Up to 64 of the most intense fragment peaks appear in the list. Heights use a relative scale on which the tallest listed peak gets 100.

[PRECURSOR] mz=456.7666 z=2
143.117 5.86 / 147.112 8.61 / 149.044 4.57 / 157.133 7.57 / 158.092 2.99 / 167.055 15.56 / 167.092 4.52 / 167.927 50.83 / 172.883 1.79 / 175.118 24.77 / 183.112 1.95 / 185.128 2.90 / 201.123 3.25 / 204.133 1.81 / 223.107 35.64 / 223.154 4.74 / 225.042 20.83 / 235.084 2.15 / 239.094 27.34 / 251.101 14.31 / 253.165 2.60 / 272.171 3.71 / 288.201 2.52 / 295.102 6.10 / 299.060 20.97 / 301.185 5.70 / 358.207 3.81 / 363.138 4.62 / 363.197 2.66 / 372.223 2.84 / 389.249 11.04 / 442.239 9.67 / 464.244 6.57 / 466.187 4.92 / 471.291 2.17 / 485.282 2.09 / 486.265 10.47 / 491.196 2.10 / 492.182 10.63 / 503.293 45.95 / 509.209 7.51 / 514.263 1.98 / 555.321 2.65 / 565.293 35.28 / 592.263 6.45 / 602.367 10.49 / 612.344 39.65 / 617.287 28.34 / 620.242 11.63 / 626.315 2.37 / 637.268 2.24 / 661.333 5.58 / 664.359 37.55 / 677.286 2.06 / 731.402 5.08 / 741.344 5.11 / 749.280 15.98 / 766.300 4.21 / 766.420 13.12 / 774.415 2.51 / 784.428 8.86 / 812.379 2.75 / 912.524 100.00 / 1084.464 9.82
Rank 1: LRD[Carbamidomethyl]LGPGK (doubtful)
Precursor neutral mass: 911.519 Da
Explained peaks: y1 (147.112) | y2 (204.133) | b2-NH3 (253.165) | y3 (301.185) | y4 (358.207) | b3 (442.239) | y5 (471.291) | b4 (555.321) | b5 (612.344) | y6-NH3 (626.315) | b7 (766.420) | p (912.524)

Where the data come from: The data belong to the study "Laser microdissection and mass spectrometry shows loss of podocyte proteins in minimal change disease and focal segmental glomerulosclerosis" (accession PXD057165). The sample originates from Homo sapiens. Sample details: material: kidney glomeruli (laser-microdissected, FFPE biopsy); clinical group: control (time zero kidney transplant). The proteins underwent trypsin digestion. Acquisition was done on Q Exactive.